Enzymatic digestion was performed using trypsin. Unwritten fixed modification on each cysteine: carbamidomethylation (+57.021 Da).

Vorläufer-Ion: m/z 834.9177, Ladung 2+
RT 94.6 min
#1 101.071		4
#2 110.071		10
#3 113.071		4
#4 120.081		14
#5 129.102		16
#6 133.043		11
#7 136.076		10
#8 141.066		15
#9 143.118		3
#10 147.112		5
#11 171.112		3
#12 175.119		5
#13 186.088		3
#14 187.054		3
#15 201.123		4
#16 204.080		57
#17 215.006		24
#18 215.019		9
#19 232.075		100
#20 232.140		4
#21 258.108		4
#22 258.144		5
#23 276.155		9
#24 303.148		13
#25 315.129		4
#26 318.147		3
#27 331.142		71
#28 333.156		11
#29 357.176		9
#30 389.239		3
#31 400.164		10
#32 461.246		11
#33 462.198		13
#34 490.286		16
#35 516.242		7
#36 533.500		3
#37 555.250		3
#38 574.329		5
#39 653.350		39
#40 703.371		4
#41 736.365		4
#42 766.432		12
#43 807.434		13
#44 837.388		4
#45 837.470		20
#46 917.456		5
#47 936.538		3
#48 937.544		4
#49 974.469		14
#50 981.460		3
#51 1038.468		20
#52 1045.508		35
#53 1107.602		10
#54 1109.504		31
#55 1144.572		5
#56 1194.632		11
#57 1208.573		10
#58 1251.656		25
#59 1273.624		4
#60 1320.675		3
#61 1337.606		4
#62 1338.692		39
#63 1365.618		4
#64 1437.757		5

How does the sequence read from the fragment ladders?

With m/z 834.9177 and charge 2+, the precursor has a neutral mass of 1667.821 Da.

We read the y series from the C-terminus, starting from water plus a proton (19.018):
y1 147.112: +128.094 = K
y2 276.155: +129.043 = E
y3 389.239: +113.084 = L/I
y4 490.286: +101.047 = T
y5 653.350: +163.064 = Y
y6 766.432: +113.082 = L/I
y7 837.470: +71.038 = A
y8 936.538: +99.068 = V
y10 1107.602: +171.064 = tentatively G + N, order unknown
y11 1194.632: +87.030 = S
y12 1251.656: +57.024 = G
y13 1338.692: +87.036 = S
y14 1437.757: +99.065 = V
From the final y ion to the full peptide (MH+): 231.07 = tentatively A + C(+57.02), order unknown

Reading the b ions from the N-terminus, with a proton (1.007) as the start:
b2 232.075: +231.068 = tentatively A + C(+57.02), order unknown
b3 331.142: +99.067 = V

The steps fix <gap 231.068>VSGS<gap 171.064>VALYTLEK, where a mass stands for residues that they leave open. Each L may be isoleucine.

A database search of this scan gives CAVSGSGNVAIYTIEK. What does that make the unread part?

231.068: C[Carbamidomethyl]A, 231.068 by calculation
171.064: GN, 171.064 by calculation
Peptide mass: 1667.819 Da (calculated).

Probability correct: 99%
Peak assignments: 129.102 y1-H2O; 133.043 a1; 136.076 immonium Y; 143.118 int. AV-CO; 147.112 y1; 171.112 int. AV; 204.080 a2; 232.075 b2; 258.144 y2-H2O; 276.155 y2; 303.148 a3; 331.142 b3; 389.239 y3; 400.164 b4-H2O; 490.286 y4; 653.350 y5; 766.432 y6; 837.470 y7; 936.538 y8; 937.544 y8 M+1; 1107.602 y10; 1194.632 y11; 1251.656 y12; 1320.675 y13-H2O; 1338.692 y13; 1437.757 y14